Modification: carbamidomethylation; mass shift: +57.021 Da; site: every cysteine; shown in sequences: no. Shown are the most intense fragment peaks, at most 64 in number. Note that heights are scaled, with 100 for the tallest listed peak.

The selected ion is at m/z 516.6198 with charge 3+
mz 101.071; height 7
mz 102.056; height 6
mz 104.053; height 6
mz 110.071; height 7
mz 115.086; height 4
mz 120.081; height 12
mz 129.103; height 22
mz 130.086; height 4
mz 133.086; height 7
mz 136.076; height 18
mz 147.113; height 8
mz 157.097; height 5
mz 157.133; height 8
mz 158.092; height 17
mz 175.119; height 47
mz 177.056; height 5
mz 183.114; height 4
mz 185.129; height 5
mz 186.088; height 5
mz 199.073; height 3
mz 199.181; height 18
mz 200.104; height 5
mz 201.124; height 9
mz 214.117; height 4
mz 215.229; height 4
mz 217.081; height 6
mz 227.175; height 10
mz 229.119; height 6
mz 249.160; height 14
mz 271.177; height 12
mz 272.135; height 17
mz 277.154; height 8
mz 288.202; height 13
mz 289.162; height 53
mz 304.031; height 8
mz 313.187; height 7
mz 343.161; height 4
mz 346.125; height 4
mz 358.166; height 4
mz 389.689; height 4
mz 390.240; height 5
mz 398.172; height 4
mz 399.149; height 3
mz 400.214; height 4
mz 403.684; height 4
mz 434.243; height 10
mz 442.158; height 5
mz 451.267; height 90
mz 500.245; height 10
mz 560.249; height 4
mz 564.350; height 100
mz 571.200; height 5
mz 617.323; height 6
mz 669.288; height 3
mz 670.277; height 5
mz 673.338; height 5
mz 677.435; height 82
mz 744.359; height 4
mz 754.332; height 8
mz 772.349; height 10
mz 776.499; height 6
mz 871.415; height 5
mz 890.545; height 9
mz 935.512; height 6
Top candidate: IAQSEEGGVLIYLR
Probability correct: 99%
PTMs: none
Molecular formula: C69H114N18O22
Share of listed intensity explained: 71%
Bond coverage: 9 of 13
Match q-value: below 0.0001
Source protein: GTP cyclohydrolase-2 (ribA, A0AAI8QH41)
Taxon: Helicobacter cinaedi
Order not fixed by the main ion series: I1-A2, S4-E6
Peak assignments: 564.350 y4, 451.267 y3, 677.435 y5, 175.119 y1, 129.103 int. GV-CO, 199.181 int. LI-CO, 136.076 imm. Y, 158.092 y1-NH3, 249.160 int. IY-CO, 288.202 y2, 271.177 y2-NH3, 227.175 int. LI, 772.349 b8, 434.243 y3-NH3, 890.545 y8, 277.154 int. IY, 754.332 b8-H2O, 157.133 a2, 313.187 b3, 101.071 imm. Q, 217.081 int. SE, 776.499 y6, 102.056 imm. E, 871.415 b9, 200.104 int. AQ, 185.129 b2, 390.240 int. LIY, 157.097 int. GV, 214.117 int. GGV, 346.125 int. SEE, 343.161 int. EGGV, 199.073 int. SE-H2O

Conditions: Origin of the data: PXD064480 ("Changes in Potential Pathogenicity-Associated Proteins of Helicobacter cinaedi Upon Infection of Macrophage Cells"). Origin (species): Helicobacter cinaedi CCUG 18818 = ATCC BAA-847. Conditions of this sample: strain: ATCC BAA-847. The proteins had been digested by trypsin. Spectrometer: Q Exactive HF.